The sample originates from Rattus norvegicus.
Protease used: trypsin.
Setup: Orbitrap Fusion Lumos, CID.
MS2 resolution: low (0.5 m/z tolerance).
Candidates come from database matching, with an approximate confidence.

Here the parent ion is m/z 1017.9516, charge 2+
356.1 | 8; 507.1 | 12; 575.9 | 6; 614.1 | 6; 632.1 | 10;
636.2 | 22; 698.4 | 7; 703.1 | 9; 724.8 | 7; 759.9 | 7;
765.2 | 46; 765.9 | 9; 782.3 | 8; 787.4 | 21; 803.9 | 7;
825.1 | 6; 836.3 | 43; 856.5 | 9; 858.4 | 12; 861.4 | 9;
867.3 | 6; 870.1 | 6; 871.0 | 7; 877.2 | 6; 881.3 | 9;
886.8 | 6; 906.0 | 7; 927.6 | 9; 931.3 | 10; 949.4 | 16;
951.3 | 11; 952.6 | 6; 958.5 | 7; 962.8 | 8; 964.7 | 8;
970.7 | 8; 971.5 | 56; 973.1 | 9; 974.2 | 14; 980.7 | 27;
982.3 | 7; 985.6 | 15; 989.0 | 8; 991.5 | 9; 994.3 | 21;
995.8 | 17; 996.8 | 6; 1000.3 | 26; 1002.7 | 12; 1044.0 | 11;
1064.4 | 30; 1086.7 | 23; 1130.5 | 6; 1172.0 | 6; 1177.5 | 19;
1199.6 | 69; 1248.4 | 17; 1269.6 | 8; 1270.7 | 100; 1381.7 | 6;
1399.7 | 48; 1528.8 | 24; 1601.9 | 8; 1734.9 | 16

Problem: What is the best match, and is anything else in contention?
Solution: [+229.1629]-APC[+57.0215]TQALDLAEEDEED (confident)

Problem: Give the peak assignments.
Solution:
507.1 y4
636.2 y5
765.2 y6
787.4 b5
836.3 y7
858.4 b6
931.3 y8-H2O
949.4 y8
971.5 b7
1064.4 y9
1086.7 b8
1177.5 y10
1199.6 b9
1248.4 y11
1270.7 b10
1381.7 b11-H2O
1399.7 b11
1528.8 b12

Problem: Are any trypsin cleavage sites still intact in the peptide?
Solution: Count: 0.

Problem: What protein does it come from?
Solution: Metaxin-1 (Mtx1, A0A0G2JU49), residues 457 to 472; number of other genes with the same peptide: 1.

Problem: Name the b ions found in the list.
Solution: b5, b6, b7, b8, b9, b10, b11 and b12.

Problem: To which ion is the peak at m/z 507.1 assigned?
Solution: That's y4 at m/z 507.1, in other words the last 4 residues (DEED), charge 1+.